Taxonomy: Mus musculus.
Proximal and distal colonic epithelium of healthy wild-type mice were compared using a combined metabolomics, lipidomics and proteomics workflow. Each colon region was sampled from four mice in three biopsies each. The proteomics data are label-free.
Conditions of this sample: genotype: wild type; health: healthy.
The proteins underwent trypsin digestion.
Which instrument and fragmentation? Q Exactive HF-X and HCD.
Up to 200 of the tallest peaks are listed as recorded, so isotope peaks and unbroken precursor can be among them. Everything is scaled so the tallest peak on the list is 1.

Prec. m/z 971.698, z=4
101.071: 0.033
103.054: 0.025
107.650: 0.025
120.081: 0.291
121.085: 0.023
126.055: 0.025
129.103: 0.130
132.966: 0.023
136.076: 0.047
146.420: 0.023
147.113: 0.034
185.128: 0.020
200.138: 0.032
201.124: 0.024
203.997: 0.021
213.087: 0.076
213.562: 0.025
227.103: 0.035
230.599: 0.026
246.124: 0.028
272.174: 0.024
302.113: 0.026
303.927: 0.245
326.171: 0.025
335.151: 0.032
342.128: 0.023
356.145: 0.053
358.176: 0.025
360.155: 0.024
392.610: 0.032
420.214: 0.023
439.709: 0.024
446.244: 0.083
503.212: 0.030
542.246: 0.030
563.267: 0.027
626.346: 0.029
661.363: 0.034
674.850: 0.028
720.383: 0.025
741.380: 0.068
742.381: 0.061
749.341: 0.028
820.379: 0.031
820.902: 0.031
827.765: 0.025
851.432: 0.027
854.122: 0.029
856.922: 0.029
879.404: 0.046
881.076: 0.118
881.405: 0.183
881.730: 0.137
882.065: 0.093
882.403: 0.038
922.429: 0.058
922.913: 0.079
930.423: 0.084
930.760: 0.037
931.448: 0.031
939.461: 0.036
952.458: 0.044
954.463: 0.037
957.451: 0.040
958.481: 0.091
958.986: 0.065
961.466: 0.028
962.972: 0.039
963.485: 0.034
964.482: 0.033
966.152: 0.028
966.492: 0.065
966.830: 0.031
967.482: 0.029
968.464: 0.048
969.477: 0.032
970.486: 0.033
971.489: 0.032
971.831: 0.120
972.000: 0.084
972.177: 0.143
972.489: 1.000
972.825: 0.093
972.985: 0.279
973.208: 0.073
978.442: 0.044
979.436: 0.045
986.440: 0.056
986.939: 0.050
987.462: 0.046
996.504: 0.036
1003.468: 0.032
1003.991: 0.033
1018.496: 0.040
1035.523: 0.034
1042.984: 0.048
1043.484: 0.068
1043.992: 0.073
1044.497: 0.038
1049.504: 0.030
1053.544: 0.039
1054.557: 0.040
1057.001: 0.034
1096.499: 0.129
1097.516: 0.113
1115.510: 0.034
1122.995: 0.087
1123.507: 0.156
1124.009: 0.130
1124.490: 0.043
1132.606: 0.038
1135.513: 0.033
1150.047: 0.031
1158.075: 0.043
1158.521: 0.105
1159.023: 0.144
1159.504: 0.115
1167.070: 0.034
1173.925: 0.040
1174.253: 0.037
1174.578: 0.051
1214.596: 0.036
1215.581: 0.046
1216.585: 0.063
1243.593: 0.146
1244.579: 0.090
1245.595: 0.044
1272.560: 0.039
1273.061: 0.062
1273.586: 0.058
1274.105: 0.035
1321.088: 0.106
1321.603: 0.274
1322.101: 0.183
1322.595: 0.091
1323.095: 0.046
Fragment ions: 147.113 [y1 +K] | 922.429 [y15^2+] | 986.440 [y16^2+ +Q] | 1042.984 [y17^2+ +L] | 1122.995 [y18^2+ +C[+57.0215]] | 1158.521 [y19^2+ +A] | 1272.560 [y21^2+ +DL] | 1321.088 [y22^2+ +P] | 881.076 [y22^3+] | 1124.490 [y28^3+] | 200.138 [b2 +KA] | 626.346 [b6] | 741.380 [b7 +D] | 967.482 [b9 +PE] | 1096.499 [b10 +E] | 1243.593 [b11 +F] | 820.379 [b15^2+] | 129.103 [y1-H2O] | 201.124 [y2-NH3] | 1003.468 [y8-NH3] | 1215.581 [a11] | 326.171 [int. IDP] | 342.128 [int. DPE] | 356.145 [int. PEE] | 360.155 [int. FPD] | 503.212 [int. PEEF] | 542.246 [int. PSEID] | 101.071 [imm. Q] | 120.081 [imm. F] | 136.076 [imm. Y] | 121.085 [imm. F M+1] | 742.381 [b7 M+1] | 881.405 [y22^3+ M+1] | 986.939 [y16^2+ M+1] | 1043.484 [y17^2+ M+1] | 1043.992 [y17^2+ M+2] | 1044.497 [y17^2+ M+3] | 1159.023 [y19^2+ M+1] | 1216.585 [a11 M+1] | 1273.061 [y21^2+ M+1]
Call: KAPSEIDPEEFPDLAC[+57.0215]LQSMIFDDDRYPEEQAK
Match probability: 0.90
Not ruled out: none
Formula: C169H255N41O60S2; Intensity explained: 30%; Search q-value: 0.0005; From protein: Tetratricopeptide repeat protein 4 (Ttc4, Q8R3H9); Position in protein: 48-80; Taxon: Mus musculus; Precursor neutral mass: 3882.763 Da